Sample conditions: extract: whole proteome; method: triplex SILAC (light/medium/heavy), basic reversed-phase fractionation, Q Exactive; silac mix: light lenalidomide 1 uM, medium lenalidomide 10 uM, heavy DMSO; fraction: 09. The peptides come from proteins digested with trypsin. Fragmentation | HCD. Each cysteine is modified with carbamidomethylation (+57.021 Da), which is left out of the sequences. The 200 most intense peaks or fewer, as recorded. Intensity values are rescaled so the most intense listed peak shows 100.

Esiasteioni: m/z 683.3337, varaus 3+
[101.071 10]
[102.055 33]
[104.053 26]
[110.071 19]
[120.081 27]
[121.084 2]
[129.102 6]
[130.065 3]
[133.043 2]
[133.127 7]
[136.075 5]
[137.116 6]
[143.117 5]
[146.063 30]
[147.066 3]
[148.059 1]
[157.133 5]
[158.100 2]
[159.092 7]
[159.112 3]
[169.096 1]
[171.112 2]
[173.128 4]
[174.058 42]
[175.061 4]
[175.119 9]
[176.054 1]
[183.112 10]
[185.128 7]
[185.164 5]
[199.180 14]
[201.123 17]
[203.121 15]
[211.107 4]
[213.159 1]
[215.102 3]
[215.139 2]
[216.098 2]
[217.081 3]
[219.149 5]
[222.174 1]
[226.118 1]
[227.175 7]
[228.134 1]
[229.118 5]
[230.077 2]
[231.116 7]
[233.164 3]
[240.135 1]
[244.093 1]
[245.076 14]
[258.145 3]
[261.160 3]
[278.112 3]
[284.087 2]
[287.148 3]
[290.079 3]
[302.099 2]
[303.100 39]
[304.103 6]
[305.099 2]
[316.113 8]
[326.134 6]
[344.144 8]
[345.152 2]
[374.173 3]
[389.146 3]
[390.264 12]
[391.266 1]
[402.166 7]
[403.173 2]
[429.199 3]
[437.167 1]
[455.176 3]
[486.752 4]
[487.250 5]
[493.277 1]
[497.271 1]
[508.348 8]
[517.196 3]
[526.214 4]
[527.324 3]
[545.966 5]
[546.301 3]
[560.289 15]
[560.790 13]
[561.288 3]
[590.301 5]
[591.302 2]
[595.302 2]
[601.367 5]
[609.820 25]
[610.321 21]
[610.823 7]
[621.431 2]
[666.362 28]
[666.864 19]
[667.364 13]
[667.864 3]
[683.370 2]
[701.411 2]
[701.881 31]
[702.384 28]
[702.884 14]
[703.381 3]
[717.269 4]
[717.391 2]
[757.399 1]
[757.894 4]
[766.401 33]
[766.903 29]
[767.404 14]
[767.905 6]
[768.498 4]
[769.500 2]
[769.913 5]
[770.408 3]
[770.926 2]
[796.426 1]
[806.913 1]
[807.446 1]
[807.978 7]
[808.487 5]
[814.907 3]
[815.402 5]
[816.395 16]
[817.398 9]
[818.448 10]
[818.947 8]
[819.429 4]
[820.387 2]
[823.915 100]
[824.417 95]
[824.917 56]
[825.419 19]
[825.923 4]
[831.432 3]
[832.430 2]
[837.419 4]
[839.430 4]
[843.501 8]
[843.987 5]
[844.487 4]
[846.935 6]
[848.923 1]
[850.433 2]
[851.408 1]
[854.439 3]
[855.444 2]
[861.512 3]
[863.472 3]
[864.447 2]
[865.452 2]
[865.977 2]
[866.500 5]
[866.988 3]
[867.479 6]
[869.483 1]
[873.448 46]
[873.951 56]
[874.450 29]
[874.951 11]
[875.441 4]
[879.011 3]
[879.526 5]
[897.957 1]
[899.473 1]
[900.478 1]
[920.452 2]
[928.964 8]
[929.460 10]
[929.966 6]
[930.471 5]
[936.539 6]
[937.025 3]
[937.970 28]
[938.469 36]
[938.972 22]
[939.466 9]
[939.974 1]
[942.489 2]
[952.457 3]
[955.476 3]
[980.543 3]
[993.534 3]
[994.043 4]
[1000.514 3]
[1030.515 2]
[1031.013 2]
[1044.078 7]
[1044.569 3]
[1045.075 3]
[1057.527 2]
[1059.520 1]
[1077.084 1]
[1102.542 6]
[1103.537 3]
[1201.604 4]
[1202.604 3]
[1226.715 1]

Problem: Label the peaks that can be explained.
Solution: 175.119 -> y1 +R; 590.301 -> y4 +WTQ; 816.395 -> y6 +PE; 486.752 -> y7++ +R; 560.289 -> y8++ +F; 609.820 -> y9++ +V; 666.362 -> y10++ +L; 701.881 -> y11++ +A; 766.401 -> y12++ +E; 823.915 -> y13++ +D; 873.448 -> y14++ +V; 937.970 -> y15++ +E; 174.058 -> b1 +(ac)-M; 303.100 -> b2 +E; 402.166 -> b3 +V; 517.196 -> b4 +D; 717.269 -> b6 +EA; 955.476 -> y7-NH3; 1102.542 -> y8-NH3; 1201.604 -> y9-NH3; 757.399 -> y12-H2O++; 757.894 -> y12-NH3++; 814.907 -> y13-H2O++; 815.402 -> y13-NH3++; 864.447 -> y14-H2O++; 928.964 -> y15-H2O++; 929.460 -> y15-NH3++; 146.063 -> a1; 374.173 -> a3; 157.133 -> int AL-CO; 185.128 -> int AL; 185.164 -> int LV-CO; 201.123 -> int EV-CO; 211.107 -> int EV-H2O; 213.159 -> int LV; 215.102 -> int VD; 217.081 -> int DE-CO; 229.118 -> int EV; 245.076 -> int DE; 316.113 -> int DEA; 326.134 -> int EVD-H2O; 344.144 -> int EVD; 429.199 -> int DEAL; 101.071 -> immonium Q; 102.055 -> immonium E; 104.053 -> immonium M; 120.081 -> immonium F; 159.092 -> immonium W; 121.084 -> immonium F iso1; 147.066 -> a1 iso1; 175.061 -> b1 iso1; 304.103 -> b2 iso1; 403.173 -> b3 iso1; 560.790 -> y8++ iso1; 561.288 -> y8++ iso2; 591.302 -> y4 iso1; 610.321 -> y9++ iso1; 610.823 -> y9++ iso2; 666.864 -> y10++ iso1; 667.364 -> y10++ iso2; 667.864 -> y10++ iso3; 702.384 -> y11++ iso1; 702.884 -> y11++ iso2; 703.381 -> y11++ iso3; 766.903 -> y12++ iso1; 767.404 -> y12++ iso2; 767.905 -> y12++ iso3; 817.398 -> y6 iso1; 824.417 -> y13++ iso1; 824.917 -> y13++ iso2; 825.419 -> y13++ iso3; 873.951 -> y14++ iso1; 874.450 -> y14++ iso2; 874.951 -> y14++ iso3; 929.966 -> y15-NH3++ iso1; 930.471 -> y15-NH3++ iso2; 938.469 -> y15++ iso1; 938.972 -> y15++ iso2; 939.466 -> y15++ iso3; 1103.537 -> y8-NH3 iso1; 1202.604 -> y9-NH3 iso1

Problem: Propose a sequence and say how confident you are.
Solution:
1) (ac)-MEVDEALVFRPEWTQR, probability 99%

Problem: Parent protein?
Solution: EPM2A-interacting protein 1 (EPM2AIP1, Q7L775), residues 10 to 25.